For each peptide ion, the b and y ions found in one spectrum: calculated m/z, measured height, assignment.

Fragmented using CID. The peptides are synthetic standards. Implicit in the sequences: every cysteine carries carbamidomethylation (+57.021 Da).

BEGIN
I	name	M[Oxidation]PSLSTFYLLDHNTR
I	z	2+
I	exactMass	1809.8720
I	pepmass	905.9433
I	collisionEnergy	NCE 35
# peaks
783.899 : 100 y13++
527.268 : 71 y4
642.295 : 63 y5
1031.527 : 63 y8
755.379 : 56 y6
868.464 : 49 y7
1178.595 : 39 y9
1279.643 : 39 y10
1366.675 : 39 y11
832.426 : 17 y14++
1284.618 : 17 b11
1056.507 : 14 b9
780.360 : 12 b7
532.244 : 10 b5
740.383 : 10 y12++
1169.591 : 8 b10
1421.677 : 8 b12
1566.791 : 8 y13
1479.759 : 7 y12
1636.768 : 7 b14
633.291 : 6 b6
683.841 : 6 y11++
390.210 : 5 y3
768.364 : 5 b13++
818.887 : 4 b14++
1535.720 : 4 b13
276.167 : 3 y2
332.127 : 3 b3
445.212 : 3 b4
516.267 : 3 y8++
943.423 : 3 b8
1663.844 : 3 y14
589.801 : 2 y9++
640.325 : 2 y10++
END

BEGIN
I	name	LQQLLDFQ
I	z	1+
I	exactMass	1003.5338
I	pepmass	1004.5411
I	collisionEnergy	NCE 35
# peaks
858.472 : 100 b7
711.404 : 40 b6
596.377 : 30 b5
763.398 : 21 y6
483.293 : 14 b4
635.340 : 14 y5
370.208 : 6 b3
522.256 : 5 y4
891.457 : 3 y7
294.145 : 1 y2
END

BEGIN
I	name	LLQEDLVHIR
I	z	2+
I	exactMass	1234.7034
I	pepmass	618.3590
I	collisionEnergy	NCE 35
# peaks
425.262 : 100 y3
505.275 : 90 y8++
881.484 : 88 y7
1009.543 : 69 y8
561.817 : 60 y9++
524.330 : 57 y4
752.441 : 57 y6
637.414 : 45 y5
948.515 : 26 b8
288.203 : 24 y2
1061.599 : 24 b9
355.234 : 17 b3
811.456 : 17 b7
599.304 : 14 b5
712.388 : 14 b6
227.175 : 10 b2
484.277 : 7 b4
441.246 : 5 y7++
175.119 : 2 y1
END

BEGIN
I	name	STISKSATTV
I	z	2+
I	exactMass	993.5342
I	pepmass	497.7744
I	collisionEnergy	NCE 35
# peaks
693.378 : 100 y7
806.462 : 89 y8
403.735 : 60 y8++
776.415 : 30 b8
189.087 : 28 b2
606.346 : 26 y6
675.367 : 26 b7
219.134 : 21 y2
877.463 : 21 b9
439.235 : 19 b9++
389.203 : 17 b4
478.251 : 13 y5
302.171 : 11 b3
320.182 : 11 y3
517.298 : 11 b5
604.330 : 6 b6
454.258 : 4 y9++
391.219 : 2 y4
END

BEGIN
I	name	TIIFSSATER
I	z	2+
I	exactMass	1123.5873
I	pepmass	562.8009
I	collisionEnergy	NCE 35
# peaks
910.463 : 100 y8
797.379 : 66 y7
650.310 : 39 y6
455.735 : 32 y8++
215.139 : 29 b2
328.223 : 19 b3
475.292 : 15 b4
476.246 : 9 y4
405.209 : 6 y3
649.356 : 3 b6
720.393 : 3 b7
304.162 : 2 y2
175.119 : 1 y1
821.440 : 1 b8
END

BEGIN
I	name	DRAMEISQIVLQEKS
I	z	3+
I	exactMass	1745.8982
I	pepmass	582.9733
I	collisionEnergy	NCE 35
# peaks
821.435 : 100 b14++
522.761 : 52 b9++
757.388 : 34 b13++
516.290 : 23 y9++
628.837 : 23 b11++
572.832 : 17 y10++
466.219 : 16 b8++
703.398 : 16 y6
931.430 : 14 b8
692.866 : 12 b12++
604.330 : 11 y5
716.340 : 8 b6
472.774 : 6 y8++
474.213 : 6 b4
491.246 : 6 y4
363.187 : 5 y3
402.189 : 5 b7++
803.372 : 5 b7
816.483 : 5 y7
234.145 : 3 y2
603.255 : 3 b5
1044.514 : 3 b9
1143.583 : 3 b10
302.131 : 2 b5++
343.172 : 2 b3
408.745 : 2 y7++
738.392 : 2 y13++
END

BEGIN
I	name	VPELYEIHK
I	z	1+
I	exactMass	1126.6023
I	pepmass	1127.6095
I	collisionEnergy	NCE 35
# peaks
981.504 : 100 b8
844.445 : 59 b7
731.361 : 43 b6
802.446 : 26 y6
931.488 : 18 y7
1028.541 : 7 y8
689.362 : 6 y5
526.298 : 4 y4
602.318 : 4 b5
397.256 : 3 y3
439.255 : 2 b4
END

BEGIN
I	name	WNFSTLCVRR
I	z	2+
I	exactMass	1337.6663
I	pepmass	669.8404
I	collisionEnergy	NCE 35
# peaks
1164.562 : 100 b9
519.779 : 59 y8++
301.130 : 33 b2
576.801 : 26 y9++
582.785 : 23 b9++
446.245 : 15 y7++
448.198 : 15 b3
590.319 : 13 y4
891.483 : 13 y7
402.729 : 10 y6++
703.403 : 10 y5
804.451 : 10 y6
1038.551 : 10 y8
430.288 : 8 y3
331.220 : 5 y2
352.205 : 5 y5++
535.230 : 5 b4
749.362 : 5 b6
END

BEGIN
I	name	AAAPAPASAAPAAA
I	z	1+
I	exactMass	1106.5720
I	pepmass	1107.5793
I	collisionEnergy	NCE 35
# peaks
1018.532 : 100 b13
965.505 : 76 y12
708.367 : 64 b9
779.405 : 60 b10
947.495 : 51 b12
894.468 : 46 y11
726.378 : 28 y9
637.330 : 26 b8
876.457 : 21 b11
797.415 : 20 y10
400.219 : 5 y5
471.256 : 5 y6
382.208 : 3 b5
550.298 : 3 b7
479.261 : 2 b6
1036.542 : 2 y13
END

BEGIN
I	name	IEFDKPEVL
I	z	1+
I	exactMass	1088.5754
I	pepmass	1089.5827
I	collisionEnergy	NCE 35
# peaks
958.488 : 100 b8
633.324 : 21 b5
505.229 : 20 b4
847.456 : 18 y7
859.420 : 14 b7
585.361 : 12 y5
457.266 : 6 y4
390.202 : 5 b3
700.388 : 5 y6
730.377 : 3 b6
976.499 : 3 y8
END

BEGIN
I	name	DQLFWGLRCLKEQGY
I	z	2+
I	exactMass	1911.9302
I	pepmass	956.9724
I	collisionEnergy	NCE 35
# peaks
899.459 : 100 y14++
1417.741 : 60 b11
837.925 : 59 b13++
1289.646 : 56 b10
1223.620 : 51 y10
773.895 : 41 b12++
1409.699 : 28 y11
778.888 : 26 y12++
1053.515 : 24 y8
624.299 : 23 y5
835.430 : 23 y13++
1546.783 : 22 b12
866.435 : 21 b14++
1016.531 : 21 b8
357.177 : 15 b3
897.413 : 12 y7
705.353 : 11 y11++
1176.562 : 11 b9
690.325 : 10 b5
1556.768 : 10 y12
1166.599 : 9 y9
504.245 : 8 b4
737.383 : 6 y6
860.430 : 6 b7
747.346 : 5 b6
367.161 : 4 y3
645.327 : 4 b10++
496.204 : 3 y4
709.374 : 3 b11++
588.785 : 2 b9++
612.314 : 2 y10++
1669.852 : 2 y13
449.210 : 1 y7++
END